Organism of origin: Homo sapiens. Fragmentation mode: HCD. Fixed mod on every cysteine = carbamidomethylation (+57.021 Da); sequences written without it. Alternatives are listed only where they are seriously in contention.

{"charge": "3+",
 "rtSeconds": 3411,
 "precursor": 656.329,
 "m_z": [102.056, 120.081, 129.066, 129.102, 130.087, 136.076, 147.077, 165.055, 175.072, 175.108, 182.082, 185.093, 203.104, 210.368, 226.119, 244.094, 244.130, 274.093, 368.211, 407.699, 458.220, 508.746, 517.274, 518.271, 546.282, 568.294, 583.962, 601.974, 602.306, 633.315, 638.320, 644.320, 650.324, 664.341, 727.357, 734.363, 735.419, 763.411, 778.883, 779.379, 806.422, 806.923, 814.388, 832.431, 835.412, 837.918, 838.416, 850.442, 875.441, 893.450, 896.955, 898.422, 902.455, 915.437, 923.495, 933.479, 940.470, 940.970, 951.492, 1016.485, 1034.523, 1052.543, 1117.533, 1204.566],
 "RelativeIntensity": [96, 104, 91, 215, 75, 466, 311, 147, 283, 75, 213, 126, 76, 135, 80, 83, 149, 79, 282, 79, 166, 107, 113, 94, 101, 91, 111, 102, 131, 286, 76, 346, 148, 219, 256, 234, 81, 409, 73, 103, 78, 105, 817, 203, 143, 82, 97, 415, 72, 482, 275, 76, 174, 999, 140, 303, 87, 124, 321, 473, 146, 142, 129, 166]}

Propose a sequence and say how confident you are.
1. SSSVRFVSTTTSCRTKY - 99%

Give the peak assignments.
915.437 y7
814.388 y6
893.450 b16²⁺
1016.485 y8
136.076 Y immonium
850.442 b8
763.411 b7
951.492 b9
147.077 a2
933.479 b9-H2O
175.072 b2
896.955 y15²⁺
727.357 y5
664.341 b6
182.082 y1
832.431 b8-H2O
458.220 y7²⁺
1204.566 y10
650.324 precursor-H2O³⁺
1034.523 b10-H2O
1052.543 b10
923.495 a9
1117.533 y9
185.093 internal TT-H2O
940.970 y16²⁺ M+1
517.274 b5
508.746 y8²⁺
120.081 F immonium
779.379 b14²⁺ M+1
546.282 internal CRTK
568.294 b11-H2O²⁺
940.470 y16²⁺
244.094 b3-H2O
735.419 a7
407.699 y6²⁺
203.104 internal TT
175.108 internal TT-CO
778.883 b14²⁺

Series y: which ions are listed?
y1, y5, y6, y7, y8, y9, y10, y15 and y16.

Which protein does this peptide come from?
Keratin, type II cuticular Hb4 (KRT84, Q9NSB2), residues 584 to 600.